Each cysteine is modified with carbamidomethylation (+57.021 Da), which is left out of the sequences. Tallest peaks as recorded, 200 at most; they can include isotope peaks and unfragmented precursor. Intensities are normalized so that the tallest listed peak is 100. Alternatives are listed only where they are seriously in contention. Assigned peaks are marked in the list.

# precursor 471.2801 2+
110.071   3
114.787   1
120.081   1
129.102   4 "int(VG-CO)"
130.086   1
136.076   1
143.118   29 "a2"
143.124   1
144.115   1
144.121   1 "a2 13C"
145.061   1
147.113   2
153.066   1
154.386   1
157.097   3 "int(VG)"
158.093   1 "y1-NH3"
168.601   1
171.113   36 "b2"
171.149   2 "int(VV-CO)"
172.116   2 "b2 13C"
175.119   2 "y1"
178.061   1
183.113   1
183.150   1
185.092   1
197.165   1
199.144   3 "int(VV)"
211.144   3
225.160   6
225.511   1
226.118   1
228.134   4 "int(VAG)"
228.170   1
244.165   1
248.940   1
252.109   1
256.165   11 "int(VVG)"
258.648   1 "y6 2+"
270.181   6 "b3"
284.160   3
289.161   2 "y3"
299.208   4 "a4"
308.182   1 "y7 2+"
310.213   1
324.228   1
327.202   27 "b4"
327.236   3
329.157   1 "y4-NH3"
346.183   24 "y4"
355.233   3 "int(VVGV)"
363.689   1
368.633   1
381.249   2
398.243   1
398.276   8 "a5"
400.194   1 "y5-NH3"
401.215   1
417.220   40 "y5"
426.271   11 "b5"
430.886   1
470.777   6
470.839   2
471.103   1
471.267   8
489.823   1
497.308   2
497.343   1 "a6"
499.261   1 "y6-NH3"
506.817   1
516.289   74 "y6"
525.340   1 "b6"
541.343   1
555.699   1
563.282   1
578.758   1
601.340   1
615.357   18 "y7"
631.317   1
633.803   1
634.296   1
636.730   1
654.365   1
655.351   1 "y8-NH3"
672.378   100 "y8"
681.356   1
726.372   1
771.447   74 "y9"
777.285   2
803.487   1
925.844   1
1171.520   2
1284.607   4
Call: AVVGVVAGGGR
Probability: 99%
Monoisotopic mass: 940.5454 Da; Error: +0.2 ppm; Cleavages seen: 8 of 10; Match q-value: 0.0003; Measured neutral mass: 940.546 Da; Order taken from the database: A1-V2

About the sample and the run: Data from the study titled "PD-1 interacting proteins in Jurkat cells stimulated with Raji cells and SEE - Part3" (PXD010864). Sample source (organism): Homo sapiens. Experimental condition: strain: Jurkat T cells with Raji B cells; material: cell lysate; extract: Strep-Tactin affinity purification of PD-1 complexes. The enzyme used for digestion was trypsin. The instrument in this experiment was Orbitrap Fusion Lumos. The peak lists were processed by MaxQuant, which moves fragments of known charge to their 1+ m/z.